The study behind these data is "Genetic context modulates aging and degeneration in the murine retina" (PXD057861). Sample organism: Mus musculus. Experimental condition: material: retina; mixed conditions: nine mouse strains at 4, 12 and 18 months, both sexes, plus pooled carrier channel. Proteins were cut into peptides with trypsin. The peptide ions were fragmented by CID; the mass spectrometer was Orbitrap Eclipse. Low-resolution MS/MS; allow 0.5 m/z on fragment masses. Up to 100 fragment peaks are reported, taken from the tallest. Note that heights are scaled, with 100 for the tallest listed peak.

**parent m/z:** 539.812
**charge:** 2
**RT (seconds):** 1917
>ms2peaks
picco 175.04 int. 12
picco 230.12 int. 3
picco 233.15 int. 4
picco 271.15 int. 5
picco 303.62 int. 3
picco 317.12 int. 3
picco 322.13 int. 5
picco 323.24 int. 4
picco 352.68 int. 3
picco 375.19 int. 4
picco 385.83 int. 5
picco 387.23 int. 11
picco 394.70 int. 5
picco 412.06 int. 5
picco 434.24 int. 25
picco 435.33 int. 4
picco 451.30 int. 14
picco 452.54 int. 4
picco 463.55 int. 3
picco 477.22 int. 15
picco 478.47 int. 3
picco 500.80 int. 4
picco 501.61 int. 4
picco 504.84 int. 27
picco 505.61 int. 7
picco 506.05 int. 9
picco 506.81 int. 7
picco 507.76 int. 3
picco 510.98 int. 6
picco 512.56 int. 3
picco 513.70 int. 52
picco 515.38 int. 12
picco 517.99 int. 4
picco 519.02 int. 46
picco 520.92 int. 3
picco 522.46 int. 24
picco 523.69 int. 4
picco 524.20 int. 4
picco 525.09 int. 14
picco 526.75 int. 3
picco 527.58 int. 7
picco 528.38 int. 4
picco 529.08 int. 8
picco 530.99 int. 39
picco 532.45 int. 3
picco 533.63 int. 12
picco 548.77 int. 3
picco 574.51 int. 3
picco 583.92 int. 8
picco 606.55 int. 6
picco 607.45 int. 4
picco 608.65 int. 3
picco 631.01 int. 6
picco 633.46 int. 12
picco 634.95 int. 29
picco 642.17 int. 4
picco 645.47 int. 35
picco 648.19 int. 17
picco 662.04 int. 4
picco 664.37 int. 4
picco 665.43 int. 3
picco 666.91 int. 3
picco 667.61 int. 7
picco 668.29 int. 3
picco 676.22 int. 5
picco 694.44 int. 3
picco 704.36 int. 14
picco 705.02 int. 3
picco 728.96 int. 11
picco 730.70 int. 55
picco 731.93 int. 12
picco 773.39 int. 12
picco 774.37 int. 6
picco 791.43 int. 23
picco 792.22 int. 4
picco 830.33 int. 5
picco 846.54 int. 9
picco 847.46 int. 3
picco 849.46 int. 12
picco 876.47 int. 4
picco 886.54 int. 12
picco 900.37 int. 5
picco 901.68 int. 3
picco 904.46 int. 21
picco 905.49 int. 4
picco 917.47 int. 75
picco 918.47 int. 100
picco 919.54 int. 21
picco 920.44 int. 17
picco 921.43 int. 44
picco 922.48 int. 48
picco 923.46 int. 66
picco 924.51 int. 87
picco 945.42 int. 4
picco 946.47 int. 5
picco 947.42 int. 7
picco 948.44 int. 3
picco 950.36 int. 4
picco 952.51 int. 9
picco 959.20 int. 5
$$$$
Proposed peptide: (tmtpro)-EAQASLR, probability 0.90
Modifications: a TMTpro tag on the N-terminus | Elemental formula: C39[13C]7H80N12[15N]2O15 | Share of listed intensity explained: 18% | Cleavages seen: 5 of 6 | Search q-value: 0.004 | Protein: Rootletin (Crocc, Q8CJ40) | Protein positions: 980-986 | Observed mass: 1077.609 Da | Order taken from the database: A2-Q3
Labelled peaks: 175.04 [y1] | 271.15 [y2-NH3] | 375.19 [y3] | 434.24 [b1] | 435.33 [b1 iso1] | 477.22 [a2] | 530.99 [p-H2O^2] | 633.46 [b3] | 645.47 [y6] | 704.36 [b4] | 773.39 [b5-H2O] | 791.43 [b5] | 886.54 [b6-H2O] | 904.46 [b6] | 905.49 [b6 iso1]